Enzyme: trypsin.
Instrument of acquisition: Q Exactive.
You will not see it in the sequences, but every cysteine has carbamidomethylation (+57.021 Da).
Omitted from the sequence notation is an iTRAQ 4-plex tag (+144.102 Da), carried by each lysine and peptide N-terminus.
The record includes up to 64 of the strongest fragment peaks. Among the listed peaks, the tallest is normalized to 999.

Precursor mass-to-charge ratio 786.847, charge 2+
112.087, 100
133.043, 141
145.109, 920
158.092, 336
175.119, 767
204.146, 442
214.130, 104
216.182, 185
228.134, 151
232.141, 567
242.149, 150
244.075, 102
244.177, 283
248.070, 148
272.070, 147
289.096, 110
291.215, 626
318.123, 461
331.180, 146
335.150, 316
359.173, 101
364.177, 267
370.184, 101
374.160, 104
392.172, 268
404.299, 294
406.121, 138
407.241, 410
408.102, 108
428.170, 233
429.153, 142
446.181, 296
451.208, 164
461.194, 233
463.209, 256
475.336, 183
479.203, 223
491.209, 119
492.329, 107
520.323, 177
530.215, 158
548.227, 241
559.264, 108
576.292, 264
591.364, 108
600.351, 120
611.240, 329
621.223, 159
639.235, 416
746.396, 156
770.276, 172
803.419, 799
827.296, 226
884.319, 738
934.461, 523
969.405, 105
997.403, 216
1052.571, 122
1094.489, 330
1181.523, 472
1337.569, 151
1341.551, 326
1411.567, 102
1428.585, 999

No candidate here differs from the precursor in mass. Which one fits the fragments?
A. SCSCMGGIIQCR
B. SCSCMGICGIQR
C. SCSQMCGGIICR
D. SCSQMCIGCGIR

A, SCSCMGGIIQCR.

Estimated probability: 99%
Ion assignments: imm. R-NH3 (112.087); imm. C(cam) (133.043); whole tag (145.109); y1-NH3 (158.092); y1 (175.119); a1 (204.146); internal GGI (228.134); b1 (232.141); internal IQ (242.149); internal CS (248.070); internal QC (289.096); y2-NH3 (318.123); y2 (335.150); internal MGGI (359.173); a2 (364.177); b2-H2O (374.160); b2 (392.172); internal CMGG (406.121); internal CSC (408.102); y3-NH3 (446.181); a3 (451.208); b3-H2O (461.194); y3 (463.209); b3 (479.203); y4-NH3 (559.264); y4 (576.292); a4 (611.240); b4-H2O (621.223); b4 (639.235); y6 (746.396); b5 (770.276); y7 (803.419); b6 (827.296); b7 (884.319); y8 (934.461); a8 (969.405); b8 (997.403); y9 (1094.489); y10 (1181.523); y11 (1341.551)